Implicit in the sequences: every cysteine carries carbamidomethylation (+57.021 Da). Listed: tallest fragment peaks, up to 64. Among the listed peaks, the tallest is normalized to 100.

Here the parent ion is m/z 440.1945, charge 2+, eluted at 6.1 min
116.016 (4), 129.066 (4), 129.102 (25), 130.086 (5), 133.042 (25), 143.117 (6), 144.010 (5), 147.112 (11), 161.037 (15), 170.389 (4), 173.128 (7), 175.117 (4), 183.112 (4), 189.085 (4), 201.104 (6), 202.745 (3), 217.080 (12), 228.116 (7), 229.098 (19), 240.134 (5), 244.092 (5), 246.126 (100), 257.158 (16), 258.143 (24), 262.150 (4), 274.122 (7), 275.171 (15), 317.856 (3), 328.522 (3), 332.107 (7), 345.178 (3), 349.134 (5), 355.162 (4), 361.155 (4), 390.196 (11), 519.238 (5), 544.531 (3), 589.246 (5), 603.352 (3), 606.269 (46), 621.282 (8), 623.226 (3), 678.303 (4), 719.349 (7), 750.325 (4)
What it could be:
1. CISEDQK (99%)
Mods: only the fixed ones | Molecular formula: C34H58N10O15S | Monoisotopic mass: 878.3804 Da | Bond coverage: 6 of 6 | Protein's organism: Homo sapiens | Precursor neutral mass: 878.374 Da | Order not shown by the fragments: none
Fragment matches:
129.102,y1-H2O+
130.086,y1-NH3+
133.042,a1+
147.112,y1+
189.085,int SE-CO
217.080,int SE
244.092,int DQ
246.126,a2+
257.158,y2-H2O+
258.143,y2-NH3+
274.122,b2+
275.171,y2+
332.107,int SED
361.155,b3+
390.196,y3+
519.238,y4+
589.246,y5-NH3+
606.269,y5+
719.349,y6+

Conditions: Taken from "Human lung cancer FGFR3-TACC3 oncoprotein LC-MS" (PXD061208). This sample is of Homo sapiens origin. The study looks for interaction partners that may mediate oncogenesis driven by the FGFR3-TACC3 fusion in lung cancer. FLAG immunoprecipitates from A549 cells expressing FGFR3 or one of two FGFR3-TACC3 fusion variants (FTS, FTL) were analysed by label-free quantitative proteomics. RIPA lysis, anti-FLAG M2 bead immunoprecipitation, FASP trypsin digestion; nanoLC (C18, 60 min gradient) on Orbitrap Exploris 480 with FAIMS (-40/-60 V), DDA HCD, label-free. Conditions of this sample: strain: A549; material: cell lysate immunoprecipitate; extract: anti-FLAG immunoprecipitation. The sample was digested using trypsin. Spectra from Orbitrap Exploris 480, fragmentation method HCD.